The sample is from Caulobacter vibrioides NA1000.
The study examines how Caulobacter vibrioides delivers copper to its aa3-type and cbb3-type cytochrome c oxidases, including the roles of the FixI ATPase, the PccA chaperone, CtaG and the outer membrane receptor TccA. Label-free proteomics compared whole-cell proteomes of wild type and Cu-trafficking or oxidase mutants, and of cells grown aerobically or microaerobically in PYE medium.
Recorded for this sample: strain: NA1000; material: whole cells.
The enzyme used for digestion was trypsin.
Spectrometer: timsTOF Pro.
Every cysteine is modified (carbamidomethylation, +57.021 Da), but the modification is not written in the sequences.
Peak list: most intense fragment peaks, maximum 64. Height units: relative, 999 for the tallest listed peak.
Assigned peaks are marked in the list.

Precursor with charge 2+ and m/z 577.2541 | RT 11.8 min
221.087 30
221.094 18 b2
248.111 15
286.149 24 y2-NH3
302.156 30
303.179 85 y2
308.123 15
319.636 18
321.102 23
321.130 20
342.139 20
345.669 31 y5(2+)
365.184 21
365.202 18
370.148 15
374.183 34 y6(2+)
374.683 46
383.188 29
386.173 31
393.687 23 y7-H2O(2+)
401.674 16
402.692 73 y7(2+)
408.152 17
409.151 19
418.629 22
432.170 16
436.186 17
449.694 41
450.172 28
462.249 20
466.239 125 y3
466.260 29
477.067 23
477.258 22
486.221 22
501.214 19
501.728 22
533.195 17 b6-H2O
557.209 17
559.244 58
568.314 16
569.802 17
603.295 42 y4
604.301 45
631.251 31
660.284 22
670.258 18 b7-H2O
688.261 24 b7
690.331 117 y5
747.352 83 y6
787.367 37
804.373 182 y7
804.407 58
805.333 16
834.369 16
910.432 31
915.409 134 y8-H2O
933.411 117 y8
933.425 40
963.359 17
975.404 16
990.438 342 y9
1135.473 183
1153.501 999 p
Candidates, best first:
1) YGEGGSHYQR: 0.99
Formula: C49H68N16O17
Mass error: -1.0 ppm
Share of listed intensity explained: 66%
Bond coverage: 8 of 9
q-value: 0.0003
Peptide ends: one end was not made by the enzyme